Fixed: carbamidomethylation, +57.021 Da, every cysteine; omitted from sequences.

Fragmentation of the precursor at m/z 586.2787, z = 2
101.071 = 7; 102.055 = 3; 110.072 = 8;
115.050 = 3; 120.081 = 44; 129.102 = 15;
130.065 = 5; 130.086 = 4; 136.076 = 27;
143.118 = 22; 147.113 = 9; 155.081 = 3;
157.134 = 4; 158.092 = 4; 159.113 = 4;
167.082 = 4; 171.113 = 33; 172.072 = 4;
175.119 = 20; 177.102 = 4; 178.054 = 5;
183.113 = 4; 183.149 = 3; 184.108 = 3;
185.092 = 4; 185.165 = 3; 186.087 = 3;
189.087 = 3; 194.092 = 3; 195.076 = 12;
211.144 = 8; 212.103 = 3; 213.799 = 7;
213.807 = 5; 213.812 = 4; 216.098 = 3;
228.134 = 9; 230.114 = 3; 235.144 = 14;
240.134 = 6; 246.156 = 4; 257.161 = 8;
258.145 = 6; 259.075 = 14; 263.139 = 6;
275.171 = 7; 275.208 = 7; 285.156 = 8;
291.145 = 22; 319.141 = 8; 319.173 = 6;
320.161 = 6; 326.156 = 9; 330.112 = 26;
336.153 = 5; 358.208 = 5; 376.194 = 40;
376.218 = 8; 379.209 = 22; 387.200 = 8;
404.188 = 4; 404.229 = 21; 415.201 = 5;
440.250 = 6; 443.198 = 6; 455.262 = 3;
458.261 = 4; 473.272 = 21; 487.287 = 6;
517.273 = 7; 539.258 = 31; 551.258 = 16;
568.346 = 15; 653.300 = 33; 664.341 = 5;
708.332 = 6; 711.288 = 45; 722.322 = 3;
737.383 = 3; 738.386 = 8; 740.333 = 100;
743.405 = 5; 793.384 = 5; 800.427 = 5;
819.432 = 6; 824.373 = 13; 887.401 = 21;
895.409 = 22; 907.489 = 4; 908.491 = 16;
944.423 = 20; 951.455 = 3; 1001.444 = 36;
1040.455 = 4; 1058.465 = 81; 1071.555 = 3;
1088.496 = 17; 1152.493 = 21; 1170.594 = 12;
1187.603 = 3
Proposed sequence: LGGGFSNYGGSR [0.99]
Mods: none; Formula: C50H74N16O17; Calculated mass: 1170.5418 Da; Precursor error: +0.9 ppm; Explained intensity: 47%; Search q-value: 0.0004; Neutral mass: 1170.543 Da
Peak assignments: 115.050 int GG, 120.081 imm. F, 136.076 imm. Y, 143.118 a2, 158.092 y1-NH3, 171.113 b2, 172.072 int GGG, 175.119 y1, 228.134 b3, 257.161 a4, 285.156 b4, 319.141 int GGGF, 319.173 y3, 376.194 y4, 539.258 y5, 653.300 y6, 722.322 y7-H2O, 740.333 y7, 887.401 y8, 944.423 y9, 1001.444 y10, 1040.455 y11-H2O, 1058.465 y11

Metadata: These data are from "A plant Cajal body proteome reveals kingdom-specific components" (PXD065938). The sample was sourced from Nicotiana benthamiana. Digestion enzyme: trypsin. Fragment peaks have been charge-reduced to 1+ wherever their charge could be determined.